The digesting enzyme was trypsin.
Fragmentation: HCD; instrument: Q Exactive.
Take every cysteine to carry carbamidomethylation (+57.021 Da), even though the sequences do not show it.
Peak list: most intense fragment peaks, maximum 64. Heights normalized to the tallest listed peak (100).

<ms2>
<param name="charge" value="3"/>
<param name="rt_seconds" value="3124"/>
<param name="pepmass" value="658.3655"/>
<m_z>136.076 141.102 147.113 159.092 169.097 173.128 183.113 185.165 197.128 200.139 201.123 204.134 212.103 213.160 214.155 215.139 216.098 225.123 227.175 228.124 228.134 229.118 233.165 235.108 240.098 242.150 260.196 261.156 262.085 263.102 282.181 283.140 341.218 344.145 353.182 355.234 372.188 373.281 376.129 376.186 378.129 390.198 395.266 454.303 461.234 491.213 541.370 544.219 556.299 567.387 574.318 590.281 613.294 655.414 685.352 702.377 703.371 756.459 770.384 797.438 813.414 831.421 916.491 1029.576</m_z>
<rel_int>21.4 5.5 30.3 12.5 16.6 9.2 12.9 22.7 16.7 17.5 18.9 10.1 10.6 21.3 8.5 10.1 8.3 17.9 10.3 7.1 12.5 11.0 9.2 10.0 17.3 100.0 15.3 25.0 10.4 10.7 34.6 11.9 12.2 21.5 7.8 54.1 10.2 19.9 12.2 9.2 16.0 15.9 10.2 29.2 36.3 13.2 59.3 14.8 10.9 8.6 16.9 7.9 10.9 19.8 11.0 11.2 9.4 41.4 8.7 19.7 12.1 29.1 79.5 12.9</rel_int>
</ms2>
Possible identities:
  IQIVLDDFICTNPALLK, 99%
Elemental formula: C90H149N21O26S; Calculated mass: 1972.0703 Da; Bonds covered: 13 of 16; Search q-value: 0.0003; Precursor neutral mass: 1972.075 Da; Stretches of unproven order: I1-Q2, P13-A14
Ion assignments: 141.102 internal PA-CO; 147.113 y1; 169.097 internal PA; 185.165 internal IV-CO; 201.123 internal LD-CO; 212.103 internal NP; 213.160 internal IV; 214.155 a2; 216.098 internal TN; 225.123 b2-NH3; 227.175 internal LL; 229.118 internal LD; 235.108 internal DF-CO; 242.150 b2; 260.196 y2; 262.085 internal CT; 263.102 internal DF; 282.181 internal PAL; 283.140 internal NPA; 341.218 internal QIV; 344.145 internal LDD; 355.234 b3; 373.281 y3; 376.129 internal CTN; 376.186 internal DFI; 378.129 internal DDF; 395.266 internal PALL; 454.303 b4; 491.213 internal LDDF; 541.370 y5; 567.387 b5; 655.414 y6; 756.459 y7; 797.438 b7; 916.491 y8; 1029.576 y9
Further peaks fit a co-eluting peptide: NLQQEISDLTEQIAEGGK (3+), giving 204.134 y2; 228.134 b2; 261.156 y3; 390.198 y4; 461.234 y5; 574.318 y6; 613.294 b5; 702.377 y7; 813.414 b7; 831.421 y8